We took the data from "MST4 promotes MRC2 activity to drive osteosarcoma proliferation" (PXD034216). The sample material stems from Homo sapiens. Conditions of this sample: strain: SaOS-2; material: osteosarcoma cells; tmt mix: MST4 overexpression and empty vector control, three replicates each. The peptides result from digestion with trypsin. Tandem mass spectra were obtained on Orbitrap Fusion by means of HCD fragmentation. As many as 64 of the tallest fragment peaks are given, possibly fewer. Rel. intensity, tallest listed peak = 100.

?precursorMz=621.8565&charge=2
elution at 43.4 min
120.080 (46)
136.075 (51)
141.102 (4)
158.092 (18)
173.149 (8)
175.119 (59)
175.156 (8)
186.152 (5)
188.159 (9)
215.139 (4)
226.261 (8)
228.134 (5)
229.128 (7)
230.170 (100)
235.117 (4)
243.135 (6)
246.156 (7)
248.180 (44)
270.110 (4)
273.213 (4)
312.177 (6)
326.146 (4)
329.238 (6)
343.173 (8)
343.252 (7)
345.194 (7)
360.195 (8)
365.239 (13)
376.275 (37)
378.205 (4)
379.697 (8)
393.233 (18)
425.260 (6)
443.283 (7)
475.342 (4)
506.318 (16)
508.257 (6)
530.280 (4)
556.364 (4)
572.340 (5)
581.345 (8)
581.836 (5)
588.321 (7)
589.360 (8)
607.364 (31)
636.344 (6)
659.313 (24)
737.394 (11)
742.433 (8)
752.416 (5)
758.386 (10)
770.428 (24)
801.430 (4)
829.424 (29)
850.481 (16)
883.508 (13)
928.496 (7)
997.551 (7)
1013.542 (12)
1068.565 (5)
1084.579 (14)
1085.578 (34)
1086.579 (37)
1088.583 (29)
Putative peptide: [TMT6plex]-YLTYLNAR [0.99]
PTMs: a TMT 6/10/11-plex tag on the N-terminus
Precursor mass error: +1.1 ppm
Intensity explained: 47%
Source protein: Choline transporter-like protein 2 (SLC44A2, Q8IWA5)
Position in protein: 120-127
Taxon: Homo sapiens
Observed mass: 1241.698 Da
Peak labels: [(175.119, "y1"), (246.156, "y2"), (360.195, "y3"), (636.344, "y5"), (737.394, "y6"), (850.481, "y7"), (393.233, "b1"), (506.318, "b2"), (607.364, "b3"), (770.428, "b4"), (883.508, "b5"), (997.551, "b6"), (158.092, "y1-NH3"), (229.128, "y2-NH3"), (343.173, "y3-NH3"), (589.360, "b3-H2O"), (752.416, "b4-H2O"), (365.239, "a1"), (742.433, "a4"), (378.205, "int. LTY"), (136.075, "imm. Y"), (230.170, "tag ion")]